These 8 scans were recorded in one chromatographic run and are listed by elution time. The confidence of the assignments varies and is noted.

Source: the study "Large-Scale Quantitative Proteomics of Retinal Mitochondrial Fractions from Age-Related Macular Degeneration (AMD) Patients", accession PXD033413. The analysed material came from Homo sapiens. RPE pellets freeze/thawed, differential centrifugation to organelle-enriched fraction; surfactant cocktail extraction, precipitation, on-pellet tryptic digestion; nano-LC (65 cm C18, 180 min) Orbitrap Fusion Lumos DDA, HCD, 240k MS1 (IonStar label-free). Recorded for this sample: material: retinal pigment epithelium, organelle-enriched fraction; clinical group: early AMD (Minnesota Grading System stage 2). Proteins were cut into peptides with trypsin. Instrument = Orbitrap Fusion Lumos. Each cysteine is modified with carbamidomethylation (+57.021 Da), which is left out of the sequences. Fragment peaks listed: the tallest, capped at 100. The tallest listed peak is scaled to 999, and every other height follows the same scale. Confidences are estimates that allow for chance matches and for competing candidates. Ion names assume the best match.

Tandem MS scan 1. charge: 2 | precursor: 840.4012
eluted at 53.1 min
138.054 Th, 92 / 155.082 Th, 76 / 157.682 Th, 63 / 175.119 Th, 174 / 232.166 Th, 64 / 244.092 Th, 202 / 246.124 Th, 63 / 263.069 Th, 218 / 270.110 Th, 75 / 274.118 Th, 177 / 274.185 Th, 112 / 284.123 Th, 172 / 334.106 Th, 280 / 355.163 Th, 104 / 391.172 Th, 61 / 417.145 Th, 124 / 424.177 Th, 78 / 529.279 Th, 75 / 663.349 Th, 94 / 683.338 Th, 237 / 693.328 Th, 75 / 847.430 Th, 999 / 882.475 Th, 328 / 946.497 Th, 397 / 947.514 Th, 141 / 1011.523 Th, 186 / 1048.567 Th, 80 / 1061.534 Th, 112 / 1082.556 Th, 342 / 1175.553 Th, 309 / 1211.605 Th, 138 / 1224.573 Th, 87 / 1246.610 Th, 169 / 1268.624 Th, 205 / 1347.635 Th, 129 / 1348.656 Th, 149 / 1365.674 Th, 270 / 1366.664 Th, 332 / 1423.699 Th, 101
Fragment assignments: y11 1082.556 | y9 882.475 | y14 1365.674 | y14^2 683.338 | y13 1268.624 | b3 244.092 | y10 1011.523 | y1 175.119 | int. DAP 284.123 | y14-NH3 1348.656 | y12 1211.605 | int. APGE 355.163
Match: AGDAPGEAEAD(-18.01)GAGLQLR
Est. probability: 35%
Observed mass: 1678.788 Da

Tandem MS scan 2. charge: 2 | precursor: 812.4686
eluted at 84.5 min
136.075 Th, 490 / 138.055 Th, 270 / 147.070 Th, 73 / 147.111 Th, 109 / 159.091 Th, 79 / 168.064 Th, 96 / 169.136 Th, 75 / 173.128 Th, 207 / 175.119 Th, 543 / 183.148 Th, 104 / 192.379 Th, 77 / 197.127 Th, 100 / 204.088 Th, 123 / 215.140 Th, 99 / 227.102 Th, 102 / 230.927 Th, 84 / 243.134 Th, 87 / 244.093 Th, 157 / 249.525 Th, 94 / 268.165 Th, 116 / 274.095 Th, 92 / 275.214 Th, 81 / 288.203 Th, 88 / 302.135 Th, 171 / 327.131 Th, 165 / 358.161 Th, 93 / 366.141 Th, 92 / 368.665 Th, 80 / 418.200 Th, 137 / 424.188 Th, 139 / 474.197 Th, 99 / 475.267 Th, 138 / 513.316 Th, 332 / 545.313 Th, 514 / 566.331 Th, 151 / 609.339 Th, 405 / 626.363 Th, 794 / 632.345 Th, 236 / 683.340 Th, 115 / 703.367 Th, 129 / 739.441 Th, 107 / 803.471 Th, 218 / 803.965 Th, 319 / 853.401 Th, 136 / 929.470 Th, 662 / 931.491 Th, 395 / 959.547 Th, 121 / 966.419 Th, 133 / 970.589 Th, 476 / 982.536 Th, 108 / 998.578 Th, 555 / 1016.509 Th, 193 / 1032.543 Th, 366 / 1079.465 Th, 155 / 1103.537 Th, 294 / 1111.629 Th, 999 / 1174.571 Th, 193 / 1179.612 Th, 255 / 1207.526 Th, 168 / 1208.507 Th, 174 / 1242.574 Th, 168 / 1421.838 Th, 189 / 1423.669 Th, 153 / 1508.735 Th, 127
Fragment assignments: y10 1111.629 | y6 626.363 | b9 998.578 | y1 175.119 | a9 970.589 | y6-NH3 609.339 | b5 513.316 | parent-NH3^2 803.965 | parent-H2O^2 803.471 | y7 739.441 | y2 288.203
Match: VGISRPFQIPPGSLR
Est. probability: 85%
Mods: none
Observed mass: 1622.923 Da

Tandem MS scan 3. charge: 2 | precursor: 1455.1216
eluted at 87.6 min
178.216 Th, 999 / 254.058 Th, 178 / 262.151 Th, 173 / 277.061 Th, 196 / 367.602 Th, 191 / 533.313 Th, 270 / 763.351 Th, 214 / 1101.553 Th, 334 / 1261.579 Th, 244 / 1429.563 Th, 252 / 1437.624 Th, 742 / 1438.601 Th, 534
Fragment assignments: y10 1101.553 | y5 533.313 | b13 1429.563 | y11 1261.579 | y7 763.351
Match: AMDNHSDSEEELAAFCPQLDDSTVAR as its M+1 isotope
Est. probability: 60%
Observed mass: 2908.229 Da (M+1 peak)

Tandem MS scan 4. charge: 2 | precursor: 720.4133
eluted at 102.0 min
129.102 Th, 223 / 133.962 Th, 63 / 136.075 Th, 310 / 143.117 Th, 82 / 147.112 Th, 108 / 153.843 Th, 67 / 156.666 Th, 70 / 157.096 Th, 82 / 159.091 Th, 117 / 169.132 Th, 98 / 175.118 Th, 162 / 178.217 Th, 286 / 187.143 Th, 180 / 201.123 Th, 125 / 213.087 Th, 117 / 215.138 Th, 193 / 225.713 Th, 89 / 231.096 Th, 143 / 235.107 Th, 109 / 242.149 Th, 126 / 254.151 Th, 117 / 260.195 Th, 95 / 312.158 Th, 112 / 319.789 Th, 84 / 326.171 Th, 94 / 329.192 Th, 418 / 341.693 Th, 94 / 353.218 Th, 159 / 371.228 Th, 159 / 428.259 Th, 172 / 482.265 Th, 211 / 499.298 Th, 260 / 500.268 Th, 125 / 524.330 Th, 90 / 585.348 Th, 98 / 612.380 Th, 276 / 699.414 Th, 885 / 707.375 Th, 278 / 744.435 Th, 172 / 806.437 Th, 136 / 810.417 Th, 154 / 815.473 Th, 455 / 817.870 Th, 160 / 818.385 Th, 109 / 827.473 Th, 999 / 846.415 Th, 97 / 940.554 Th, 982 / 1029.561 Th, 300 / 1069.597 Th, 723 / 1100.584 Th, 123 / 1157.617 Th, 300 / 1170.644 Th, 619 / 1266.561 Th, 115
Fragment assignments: y8 827.473 | y9 940.554 | y7 699.414 | y10 1069.597 | y11 1170.644 | y3 329.192 | y6 612.380 | y5 499.298 | a2 129.102 | b5-H2O 482.265 | int. LT 215.138 | int. LT-CO 187.143 | y4 428.259 | y1 175.118 | b4-H2O 353.218 | b4 371.228 | int. TE 231.096 | int. LQ 242.149 | int. SL 201.123 | b5 500.268 | int. VGP 254.151 | int. TE-H2O 213.087 | y7-NH3^2 341.693 | b2 157.096
Match: VGLTELQSLAVGPR
Est. probability: 99%
Mods: none
Observed mass: 1438.812 Da

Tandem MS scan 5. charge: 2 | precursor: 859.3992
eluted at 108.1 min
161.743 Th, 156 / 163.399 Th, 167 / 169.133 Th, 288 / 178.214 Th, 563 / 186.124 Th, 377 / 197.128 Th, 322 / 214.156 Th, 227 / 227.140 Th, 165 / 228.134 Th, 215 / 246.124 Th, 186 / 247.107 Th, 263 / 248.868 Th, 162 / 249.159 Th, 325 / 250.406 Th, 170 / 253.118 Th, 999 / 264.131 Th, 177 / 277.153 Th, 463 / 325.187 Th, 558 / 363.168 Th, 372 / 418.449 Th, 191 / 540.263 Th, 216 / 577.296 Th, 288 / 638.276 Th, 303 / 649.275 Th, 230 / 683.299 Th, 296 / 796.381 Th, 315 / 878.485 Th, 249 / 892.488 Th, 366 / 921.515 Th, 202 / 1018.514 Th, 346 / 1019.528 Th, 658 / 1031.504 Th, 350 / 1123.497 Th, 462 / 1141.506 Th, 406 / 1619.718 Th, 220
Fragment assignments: y2 253.118 | int. PVQ 325.187 | b2 277.153 | b9-H2O 1123.497 | b9 1141.506 | a2 249.159 | b6 796.381 | b5 683.299 | y5 577.296
Match: YLYENLEESPVQYA
Est. probability: 90%
Mods: none
Observed mass: 1716.784 Da

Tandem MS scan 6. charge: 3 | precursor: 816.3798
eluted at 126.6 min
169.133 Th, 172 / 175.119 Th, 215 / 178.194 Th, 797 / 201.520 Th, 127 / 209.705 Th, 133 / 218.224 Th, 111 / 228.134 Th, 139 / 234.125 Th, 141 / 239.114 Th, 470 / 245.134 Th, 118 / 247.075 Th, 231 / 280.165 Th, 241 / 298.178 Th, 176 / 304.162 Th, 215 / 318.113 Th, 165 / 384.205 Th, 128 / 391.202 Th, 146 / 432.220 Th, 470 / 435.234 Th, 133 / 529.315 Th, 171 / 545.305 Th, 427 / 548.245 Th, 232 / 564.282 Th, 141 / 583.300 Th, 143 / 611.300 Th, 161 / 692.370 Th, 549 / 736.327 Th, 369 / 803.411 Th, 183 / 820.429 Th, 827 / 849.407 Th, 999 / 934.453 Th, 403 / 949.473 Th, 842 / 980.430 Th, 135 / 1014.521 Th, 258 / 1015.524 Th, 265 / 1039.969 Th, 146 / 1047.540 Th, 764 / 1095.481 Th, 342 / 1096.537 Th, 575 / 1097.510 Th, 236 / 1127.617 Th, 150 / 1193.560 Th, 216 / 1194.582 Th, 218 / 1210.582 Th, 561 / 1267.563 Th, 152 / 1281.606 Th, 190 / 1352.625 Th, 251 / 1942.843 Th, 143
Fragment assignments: b8 849.407 | y7 949.473 | y6 820.429 | y8 1096.537 | y9 1210.582 | y5 692.370 | y3 432.220 | b2 239.114 | y4 545.305 | b7 736.327 | b10 1095.481 | b10^2 548.245 | int. MD 247.075 | y9-NH3 1193.560 | y2 304.162 | y1 175.119 | y10 1281.606 | y6-NH3 803.411 | int. MDA 318.113 | int. PVEDGI 611.300 | b5 564.282 | b4 435.234
Match: THPVEDGIMDAANFEQFLQER
Est. probability: 99%
Mods: none
Observed mass: 2446.118 Da

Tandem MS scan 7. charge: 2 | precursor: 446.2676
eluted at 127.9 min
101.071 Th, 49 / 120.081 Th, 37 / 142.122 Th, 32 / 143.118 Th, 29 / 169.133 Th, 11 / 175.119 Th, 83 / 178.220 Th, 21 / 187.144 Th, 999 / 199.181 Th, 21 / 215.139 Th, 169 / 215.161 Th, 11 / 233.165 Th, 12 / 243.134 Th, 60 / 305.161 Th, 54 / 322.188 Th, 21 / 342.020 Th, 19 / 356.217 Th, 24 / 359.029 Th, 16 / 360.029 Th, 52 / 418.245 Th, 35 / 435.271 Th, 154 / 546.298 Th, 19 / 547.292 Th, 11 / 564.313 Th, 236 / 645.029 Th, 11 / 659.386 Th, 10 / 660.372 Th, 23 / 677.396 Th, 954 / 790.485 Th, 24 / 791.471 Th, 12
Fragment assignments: a2 187.144 | y5 677.396 | y4 564.313 | b2 215.139 | y3 435.271 | y1 175.119 | int. LE 243.134 | y2-NH3 305.161 | imm F 120.081 | y3-NH3 418.245 | int. ILE 356.217 | y6 790.485 | y5-NH3 660.372 | y2 322.188 | y4-H2O 546.298 | y4-NH3 547.292 | y5-H2O 659.386
Match: TILELFR
Est. probability: 99%
Mods: none
Observed mass: 890.521 Da

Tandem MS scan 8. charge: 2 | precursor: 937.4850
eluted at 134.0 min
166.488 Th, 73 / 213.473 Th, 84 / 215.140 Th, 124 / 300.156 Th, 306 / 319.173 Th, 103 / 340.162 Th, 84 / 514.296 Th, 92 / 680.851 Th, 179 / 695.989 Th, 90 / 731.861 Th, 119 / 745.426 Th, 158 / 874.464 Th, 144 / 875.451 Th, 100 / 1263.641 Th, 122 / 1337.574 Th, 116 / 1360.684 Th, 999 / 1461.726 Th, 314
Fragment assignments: y12 1360.684 | y13 1461.726 | b3 300.156 | y12^2 680.851 | y7 745.426 | y8 874.464 | int. IT 215.140 | y11 1263.641 | y3 319.173 | b5 514.296 | int. PNQ 340.162
Match: ADIITPNQFEAELLSGR
Est. probability: 90%
Mods: none
Observed mass: 1872.955 Da